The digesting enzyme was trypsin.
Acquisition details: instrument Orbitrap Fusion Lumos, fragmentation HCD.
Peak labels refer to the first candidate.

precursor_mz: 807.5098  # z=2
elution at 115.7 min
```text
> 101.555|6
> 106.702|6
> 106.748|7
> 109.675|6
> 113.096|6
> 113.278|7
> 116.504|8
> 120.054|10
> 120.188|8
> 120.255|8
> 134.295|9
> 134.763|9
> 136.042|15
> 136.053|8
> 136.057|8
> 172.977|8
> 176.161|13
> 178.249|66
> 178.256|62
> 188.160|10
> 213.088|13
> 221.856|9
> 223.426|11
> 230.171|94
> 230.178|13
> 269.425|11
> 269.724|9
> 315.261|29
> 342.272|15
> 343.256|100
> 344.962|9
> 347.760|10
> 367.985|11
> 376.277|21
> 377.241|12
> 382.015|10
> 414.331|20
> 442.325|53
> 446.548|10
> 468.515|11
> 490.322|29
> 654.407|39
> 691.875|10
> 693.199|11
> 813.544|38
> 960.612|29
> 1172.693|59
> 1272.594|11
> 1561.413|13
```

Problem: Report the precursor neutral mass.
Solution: 1613.005 Da, obtained as 2 × (m/z − 1.00728).

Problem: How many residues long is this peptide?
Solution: 10 residues.

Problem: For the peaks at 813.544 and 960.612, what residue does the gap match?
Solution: The residue mass of phenylalanine (F) is 147.068, which matches the gap of 147.068.

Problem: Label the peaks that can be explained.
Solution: 376.277 y1 +K[TMT6plex], 490.322 y2 +N, 813.544 y5 +PLI, 960.612 y6 +F, 1172.693 y8 +PD, 343.256 b1 +[TMT6plex]-I, 442.325 b2 +V, 654.407 b4 +PD, 315.261 a1, 414.331 a2, 213.088 int(PD), 230.171 tag ion

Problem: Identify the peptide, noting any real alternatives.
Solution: [TMT6plex]-IVPDFPLINK[TMT6plex] (confidence 99%)